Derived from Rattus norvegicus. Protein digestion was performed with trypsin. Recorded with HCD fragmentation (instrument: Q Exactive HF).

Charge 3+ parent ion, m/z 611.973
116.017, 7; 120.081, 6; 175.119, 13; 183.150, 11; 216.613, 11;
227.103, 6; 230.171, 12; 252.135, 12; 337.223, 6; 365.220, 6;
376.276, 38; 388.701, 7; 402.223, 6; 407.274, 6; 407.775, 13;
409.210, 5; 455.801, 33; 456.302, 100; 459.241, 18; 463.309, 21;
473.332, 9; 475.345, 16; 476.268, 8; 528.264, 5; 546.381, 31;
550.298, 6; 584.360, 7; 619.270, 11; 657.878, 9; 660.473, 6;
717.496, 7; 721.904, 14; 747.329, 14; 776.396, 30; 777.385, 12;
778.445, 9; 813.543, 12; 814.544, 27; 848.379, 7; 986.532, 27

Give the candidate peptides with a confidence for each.
(+229.16)-GGDC(+57.02)QTPLPELFDR, confident

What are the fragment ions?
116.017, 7 ?; 120.081, 6 Imm-F; 175.119, 13 y1+; 183.150, 11 ?; 216.613, 11 ?;
227.103, 6 ?; 230.171, 12 whole tag; 252.135, 12 ?; 337.223, 6 ?; 365.220, 6 ?;
376.276, 38 ?; 388.701, 7 y6++; 402.223, 6 ?; 407.274, 6 ?; 407.775, 13 ?;
409.210, 5 ?; 455.801, 33 ?; 456.302, 100 ?; 459.241, 18 b3+; 463.309, 21 ?;
473.332, 9 ?; 475.345, 16 ?; 476.268, 8 ?; 528.264, 5 ?; 546.381, 31 ?;
550.298, 6 y4+; 584.360, 7 ?; 619.270, 11 b4+; 657.878, 9 ?; 660.473, 6 ?;
717.496, 7 ?; 721.904, 14 ?; 747.329, 14 b5+; 776.396, 30 y6+; 777.385, 12 ?;
778.445, 9 ?; 813.543, 12 ?; 814.544, 27 ?; 848.379, 7 b6+; 986.532, 27 y8+

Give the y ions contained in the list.
y1, y4, y6 and y8.